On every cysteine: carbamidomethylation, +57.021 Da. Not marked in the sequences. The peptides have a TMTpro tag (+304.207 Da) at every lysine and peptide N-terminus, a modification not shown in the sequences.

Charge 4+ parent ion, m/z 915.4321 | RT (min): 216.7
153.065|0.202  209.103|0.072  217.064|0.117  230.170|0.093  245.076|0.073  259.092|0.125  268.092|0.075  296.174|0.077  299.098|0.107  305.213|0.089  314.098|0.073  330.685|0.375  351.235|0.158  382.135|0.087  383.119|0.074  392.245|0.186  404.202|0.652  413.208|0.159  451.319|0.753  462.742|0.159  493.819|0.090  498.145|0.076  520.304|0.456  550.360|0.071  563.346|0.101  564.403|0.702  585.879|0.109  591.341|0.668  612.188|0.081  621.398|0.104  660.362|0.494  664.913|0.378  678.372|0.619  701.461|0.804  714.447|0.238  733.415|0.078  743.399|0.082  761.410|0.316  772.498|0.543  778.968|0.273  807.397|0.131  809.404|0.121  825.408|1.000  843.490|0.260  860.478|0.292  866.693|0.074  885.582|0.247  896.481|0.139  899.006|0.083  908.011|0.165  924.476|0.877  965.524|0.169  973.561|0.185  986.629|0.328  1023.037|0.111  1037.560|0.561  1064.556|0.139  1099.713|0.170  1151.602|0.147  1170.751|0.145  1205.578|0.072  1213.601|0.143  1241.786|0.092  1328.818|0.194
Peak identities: 451.32 = y1 | 564.40 = y2 | 701.46 = y3 | 351.24 = y3++ | 772.50 = y4 | 885.58 = y5 | 986.63 = y6 | 493.82 = y6++ | 1099.71 = y7 | 550.36 = y7++ | 1170.75 = y8 | 585.88 = y8++ | 1241.79 = y9 | 621.40 = y9++ | 1328.82 = y10 | 664.91 = y10++ | 714.45 = y11++ | 778.97 = y12++ | 843.49 = y13++ | 908.01 = y14++ | 965.52 = y15++ | 1023.04 = y16++ | 392.25 = b1 | 520.30 = b2 | 591.34 = b3 | 678.37 = b4 | 825.41 = b5 | 924.48 = b6 | 1037.56 = b7 | 1151.60 = b8 | 899.01 = y14-H2O++ | 1064.56 = y17-H3PO4++ | 1205.58 = y19-H3PO4++ | 660.36 = b4-H2O | 761.41 = b5-CH4SO | 807.40 = b5-H2O | 860.48 = b6-CH4SO | 973.56 = b7-CH4SO | 563.35 = a3 | 896.48 = a6 | 209.10 = int. AH | 245.08 = int. DE | 259.09 = int. EE | 305.21 = intact tag
Candidates:
* SQASM(+15.99)VINS(+79.97)DT(+79.97)DDEEEVSAALTLAHLK, probability 0.99
PTMs: oxidation on M5, phosphorylation on S9 and phosphorylation on T11; Chemical formula: C135[13C]14H248N34[15N]4O61P2S; Precursor error: -0.7 ppm; Bonds covered: 24 of 26; From protein: Mediator of DNA damage checkpoint protein 1 (MDC1, Q14676); Protein's organism: Homo sapiens; Order taken from the database: S9-T11

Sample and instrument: Species sampled: Homo sapiens. Sample details: method: TMTpro 18-plex, Orbitrap HCD MS2. Proteins were cut into peptides with trypsin. Note that fragmentation was by HCD.